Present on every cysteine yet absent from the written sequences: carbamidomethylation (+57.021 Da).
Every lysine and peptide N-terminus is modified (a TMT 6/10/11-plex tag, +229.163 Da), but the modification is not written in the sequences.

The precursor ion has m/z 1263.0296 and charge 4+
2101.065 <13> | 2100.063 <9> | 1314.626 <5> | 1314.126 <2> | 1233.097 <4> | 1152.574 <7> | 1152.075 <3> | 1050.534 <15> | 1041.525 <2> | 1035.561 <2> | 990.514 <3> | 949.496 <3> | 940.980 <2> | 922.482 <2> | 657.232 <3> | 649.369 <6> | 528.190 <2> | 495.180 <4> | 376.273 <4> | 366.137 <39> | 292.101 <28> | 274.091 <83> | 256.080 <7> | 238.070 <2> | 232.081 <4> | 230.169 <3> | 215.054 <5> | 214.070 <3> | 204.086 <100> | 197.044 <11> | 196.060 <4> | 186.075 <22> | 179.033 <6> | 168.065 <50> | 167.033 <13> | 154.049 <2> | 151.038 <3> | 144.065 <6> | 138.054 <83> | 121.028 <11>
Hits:
* N[Glycan:HexNAc5Hex6NeuAc4]SSLCALCIGSEK: 90%
Theoretical neutral mass: 5048.0805 Da | Error: +1.7 ppm | Bonds covered: 4 of 12 | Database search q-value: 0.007 | Protein match: Serotransferrin (TF, Q29443) | Residues: 514-526 | Taxon: Bos taurus | Order not shown by the fragments: N1-A6, C8-I9, G10-E12
Peak labels:
- HexNAc, 204.086
- HexNAc fragment, 138.054
- NeuAc-H2O, 274.091
- HexNAc-2H2O, 168.065
- HexHexNAc, 366.137
- NeuAc, 292.101
- HexNAc-H2O, 186.075
- Y1++, 1050.534
- Y1 isotope, 2101.065
- Y1, 2100.063
- Y2++ isotope, 1152.574
- y4, 649.369
- HexNAc fragment, 144.065
- Y4++ isotope, 1314.626
- Y3++, 1233.097
- y1, 376.273
- HexHexNAcNeuAc, 657.232
- Y2++, 1152.075
- cleaved tag, 230.169
- Y4++, 1314.126
- y6, 922.482
- Hex2HexNAc, 528.190
- y7, 1035.561

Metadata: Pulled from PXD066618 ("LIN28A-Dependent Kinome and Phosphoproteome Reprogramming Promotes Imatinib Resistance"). The sample derives from Homo sapiens. Conditions of this sample: material: cells; medium: IMDM with GlutaMAX and 10% fetal bovine serum; extract: pSer/pThr phosphopeptides (Ti4+-IMAC). Proteins were digested with trypsin. Acquisition: HCD on Q Exactive Plus.